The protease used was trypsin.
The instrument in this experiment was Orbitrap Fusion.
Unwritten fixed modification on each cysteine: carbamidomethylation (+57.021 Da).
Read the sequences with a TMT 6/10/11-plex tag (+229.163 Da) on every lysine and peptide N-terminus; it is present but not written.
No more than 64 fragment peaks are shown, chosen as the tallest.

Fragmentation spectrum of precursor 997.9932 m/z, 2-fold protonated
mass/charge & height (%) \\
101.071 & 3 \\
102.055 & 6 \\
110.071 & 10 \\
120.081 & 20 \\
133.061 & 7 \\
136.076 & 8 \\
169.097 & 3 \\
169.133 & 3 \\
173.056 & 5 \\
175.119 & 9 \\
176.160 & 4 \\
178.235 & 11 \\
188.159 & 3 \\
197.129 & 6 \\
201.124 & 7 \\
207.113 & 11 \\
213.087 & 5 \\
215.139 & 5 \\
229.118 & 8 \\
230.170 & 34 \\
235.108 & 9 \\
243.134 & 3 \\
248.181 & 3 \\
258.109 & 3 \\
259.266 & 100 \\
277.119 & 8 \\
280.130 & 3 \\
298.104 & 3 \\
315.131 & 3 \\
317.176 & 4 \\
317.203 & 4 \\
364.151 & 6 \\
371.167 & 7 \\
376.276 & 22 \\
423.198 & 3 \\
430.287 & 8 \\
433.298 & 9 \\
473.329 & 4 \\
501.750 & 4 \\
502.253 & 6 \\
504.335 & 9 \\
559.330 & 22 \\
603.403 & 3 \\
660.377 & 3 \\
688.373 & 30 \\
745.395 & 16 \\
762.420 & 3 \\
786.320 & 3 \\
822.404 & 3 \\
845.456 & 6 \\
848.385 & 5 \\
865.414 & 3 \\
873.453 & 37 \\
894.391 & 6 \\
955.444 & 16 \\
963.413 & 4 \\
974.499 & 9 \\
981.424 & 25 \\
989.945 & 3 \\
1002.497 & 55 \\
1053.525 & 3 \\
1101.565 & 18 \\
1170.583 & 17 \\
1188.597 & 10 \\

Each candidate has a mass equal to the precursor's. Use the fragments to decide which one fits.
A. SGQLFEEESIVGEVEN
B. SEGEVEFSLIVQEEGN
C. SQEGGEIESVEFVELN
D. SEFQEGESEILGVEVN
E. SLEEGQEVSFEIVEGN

E, that is, SLEEGQEVSFEIVEGN.

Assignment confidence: very high
Assigned peaks:
mz,ion
101.071,imm Q
102.055,imm E
120.081,imm F
133.061,y1+
173.056,y2-NH3+
230.170,cleaved tag
315.131,int. EGQ
317.203,b1+
364.151,int. SFE
430.287,b2+
559.330,b3+
660.377,a4+
688.373,b4+
745.395,b5+
845.456,a6+
873.453,b6+
974.499,a7+
1002.497,b7+
1101.565,b8+
1170.583,b9-H2O+
1188.597,b9+